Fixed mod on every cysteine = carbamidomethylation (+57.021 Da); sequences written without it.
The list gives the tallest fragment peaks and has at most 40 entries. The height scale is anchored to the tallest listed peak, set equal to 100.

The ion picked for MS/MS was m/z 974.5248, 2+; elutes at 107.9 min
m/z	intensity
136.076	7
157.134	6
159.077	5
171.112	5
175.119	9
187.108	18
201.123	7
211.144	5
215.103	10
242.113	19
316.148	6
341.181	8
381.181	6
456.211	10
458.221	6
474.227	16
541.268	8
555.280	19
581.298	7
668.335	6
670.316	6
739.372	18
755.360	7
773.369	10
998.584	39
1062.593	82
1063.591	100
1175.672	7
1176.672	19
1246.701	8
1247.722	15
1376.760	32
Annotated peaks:
| m/z | ion |
|---|---|
| 381.181 | y3 +M(+15.99)SK |
| 581.298 | y5 +SI |
| 668.335 | y6 +S |
| 739.372 | y7 +A |
| 1062.593 | y10 +PLI |
| 1175.672 | y11 +I |
| 1246.701 | y12 +A |
| 215.103 | b2 +DV |
| 316.148 | b3 +T |
| 474.227 | b5 +GT |
| 773.369 | b8 +VEA |
| 998.584 | y10-CH4SO |
| 456.211 | b5-H2O |
| 555.280 | b6-H2O |
| 755.360 | b8-H2O |
| 187.108 | a2 |
| 159.077 | internal TG |
| 201.123 | internal VT |
| 211.144 | internal IP |
| 1063.591 | y10 iso1 |
Top candidate: DVTGTVEAIPLIASSIM(+15.99)SK - 0.90
PTMs: oxidation on M17 | Elemental formula: C84H146N20O30S | Theoretical neutral mass: 1947.0234 Da | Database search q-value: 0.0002

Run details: The material is from Microbacterium sp. Experimental condition: strain: HG3. The proteins were cleaved with trypsin. Acquired on Q Exactive HF.